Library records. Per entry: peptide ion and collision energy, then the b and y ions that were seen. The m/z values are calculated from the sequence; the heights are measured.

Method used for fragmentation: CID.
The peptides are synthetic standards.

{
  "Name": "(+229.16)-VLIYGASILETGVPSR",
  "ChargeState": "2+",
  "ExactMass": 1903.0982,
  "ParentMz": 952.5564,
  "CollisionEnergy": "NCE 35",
  "mz_values": [329.239,359.204,442.323,458.272,515.294,555.407,616.341,718.470,731.899,745.384,775.492,788.441,846.529,858.468,933.561,971.552,1046.645,1058.584,1129.621,1159.729,1186.643,1288.771,1349.706,1389.819,1446.841,1462.790,1545.909,1575.874,1729.994],
  "intensity_values": [35,11,63,5,11,64,37,40,15,14,24,2,27,27,21,12,5,30,18,17,82,22,100,5,6,34,17,46,3],
  "ion": ["b1+","y3+","b2+","y4+","y5+","b3+","y6+","b4+","y14++","y7+","b5+","y15++","b6+","y8+","b7+","y9+","b8+","y10+","y11+","b9+","y12+","b10+","y13+","b11+","b12+","y14+","b13+","y15+","b15+"]
}

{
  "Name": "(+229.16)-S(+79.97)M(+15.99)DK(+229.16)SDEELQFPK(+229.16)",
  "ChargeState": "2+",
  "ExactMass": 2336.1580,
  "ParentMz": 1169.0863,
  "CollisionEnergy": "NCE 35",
  "mz_values": [376.276,397.169,473.328,544.204,560.316,620.397,659.231,661.346,674.299,738.820,748.456,839.974,859.391,861.540,897.488,932.926,971.006,981.452,990.582,1016.489,1103.521,1218.548,1234.652,1321.684,1347.590,1476.633,1589.717,1678.942,1717.776,1864.844,1941.004],
  "intensity_values": [23,1,100,2,2,31,22,2,4,6,15,44,4,23,6,3,19,33,20,6,12,24,6,8,4,3,5,42,11,24,1],
  "ion": ["y1+","b1+","y2+","b2+","y7++","y3+","b3+","y9++","b7++","b8++","y4+","y10++","b10++","y5+","y11++","b11++","y12++","b12++","y6+","b4+","b5+","b6+","y8+","y9+","b7+","b8+","b9+","y10+","b10+","b11+","y12+"]
}

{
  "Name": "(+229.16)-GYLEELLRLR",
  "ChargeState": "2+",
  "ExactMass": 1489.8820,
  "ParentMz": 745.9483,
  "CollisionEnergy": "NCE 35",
  "mz_values": [287.192,288.203,400.261,444.304,450.255,464.782,521.324,557.388,563.339,602.856,658.892,670.472,692.382,799.515,821.424,928.557,934.508,1041.641,1047.592,1203.693,1204.705,1316.778],
  "intensity_values": [5,9,2,7,16,5,2,9,16,51,47,42,100,35,60,9,23,9,16,28,12,40],
  "ion": ["b1+","y2+","y6++","y3+","b2+","y7++","y8++","y4+","b3+","y9++","b9++","y5+","b4+","y6+","b5+","y7+","b6+","y8+","b7+","b8+","y9+","b9+"]
}